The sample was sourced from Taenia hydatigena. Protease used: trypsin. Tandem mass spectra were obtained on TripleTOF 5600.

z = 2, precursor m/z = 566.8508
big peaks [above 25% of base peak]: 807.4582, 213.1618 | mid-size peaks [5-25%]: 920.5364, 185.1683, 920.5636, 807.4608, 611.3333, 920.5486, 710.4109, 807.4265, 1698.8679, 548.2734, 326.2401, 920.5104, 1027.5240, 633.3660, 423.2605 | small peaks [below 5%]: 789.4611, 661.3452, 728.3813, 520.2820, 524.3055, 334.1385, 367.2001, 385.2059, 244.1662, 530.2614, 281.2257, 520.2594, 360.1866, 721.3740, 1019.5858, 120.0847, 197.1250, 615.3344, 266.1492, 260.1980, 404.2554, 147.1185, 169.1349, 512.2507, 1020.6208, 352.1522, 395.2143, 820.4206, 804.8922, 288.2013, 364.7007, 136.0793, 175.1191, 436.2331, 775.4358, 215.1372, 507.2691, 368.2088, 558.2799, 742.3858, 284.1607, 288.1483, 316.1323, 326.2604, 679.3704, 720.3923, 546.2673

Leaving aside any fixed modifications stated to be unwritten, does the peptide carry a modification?
Nope.

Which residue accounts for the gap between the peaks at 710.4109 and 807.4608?
The interval measures 97.0499 and matches proline (P), residue mass 97.0528.

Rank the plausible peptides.
IVIPVSTYLK
Certainty: 99%

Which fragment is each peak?
260.1980 y2; 423.2605 y3; 524.3055 y4; 611.3333 y5; 710.4109 y6; 807.4608 y7; 920.5486 y8; 213.1618 b2; 326.2401 b3; 789.4611 y7-18; 185.1683 a2; 266.1492 internal PVS-18; 284.1607 internal PVS; 334.1385 internal STY-18; 352.1522 internal STY; 385.2059 internal PVST; 548.2734 internal PVSTY

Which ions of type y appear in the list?
y2, y3, y4, y5, y6, y7 and y8.

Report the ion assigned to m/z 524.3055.
The peak at m/z 524.3055 belongs to y4, i.e. the last 4 residues (TYLK), charge 1+.

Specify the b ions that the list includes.
b2 and b3.

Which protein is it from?
L-lactate dehydrogenase (TcWFU_003840, A0ABR4Q8X9, Taenia crassiceps), residues 256 to 265; it is shared, with other genes numbering 1.